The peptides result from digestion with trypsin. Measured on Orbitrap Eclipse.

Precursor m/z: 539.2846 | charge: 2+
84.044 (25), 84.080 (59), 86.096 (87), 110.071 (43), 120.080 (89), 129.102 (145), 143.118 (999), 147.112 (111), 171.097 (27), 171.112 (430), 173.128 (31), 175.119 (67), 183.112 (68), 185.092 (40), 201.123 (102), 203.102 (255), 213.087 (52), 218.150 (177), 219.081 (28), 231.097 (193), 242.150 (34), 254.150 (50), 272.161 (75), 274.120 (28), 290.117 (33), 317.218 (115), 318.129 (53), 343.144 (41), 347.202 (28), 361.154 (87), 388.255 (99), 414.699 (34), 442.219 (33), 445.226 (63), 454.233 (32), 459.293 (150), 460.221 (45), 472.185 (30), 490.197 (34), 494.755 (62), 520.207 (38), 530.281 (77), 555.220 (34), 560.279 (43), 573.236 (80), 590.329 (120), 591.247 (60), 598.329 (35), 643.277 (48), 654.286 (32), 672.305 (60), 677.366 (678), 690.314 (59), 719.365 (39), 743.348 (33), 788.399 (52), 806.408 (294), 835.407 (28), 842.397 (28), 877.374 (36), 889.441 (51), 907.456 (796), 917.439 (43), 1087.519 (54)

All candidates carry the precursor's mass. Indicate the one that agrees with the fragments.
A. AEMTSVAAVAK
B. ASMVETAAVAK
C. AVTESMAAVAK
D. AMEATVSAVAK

Answer: C
How many b and y ions match? 7 for A, 7 for B, 13 for C and 5 for D.

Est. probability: 99%
Fragment assignments:
143.118 → a2
907.456 → y9
677.366 → y7
171.112 → b2
806.408 → y8
203.102 → int. TE-CO
231.097 → int. TE
218.150 → y2
459.293 → y5
129.102 → y1-H2O
590.329 → y6
317.218 → y3
147.112 → y1
201.123 → y2-NH3
388.255 → y4
361.154 → int. SMAA
530.281 → precursor-H2O^2
272.161 → b3
445.226 → y9-H2O^2
494.755 → y10-H2O^2
672.305 → b7-H2O
84.080 → immonium K-NH3
690.314 → b7
318.129 → int. TES
788.399 → y8-H2O
213.087 → int. TE-H2O
889.441 → y9-H2O
254.150 → b3-H2O
242.150 → int. AAV
290.117 → int. SMA
743.348 → b8-H2O
454.233 → y9^2
219.081 → int. SM
274.120 → int. MAA
84.044 → immonium E-H2O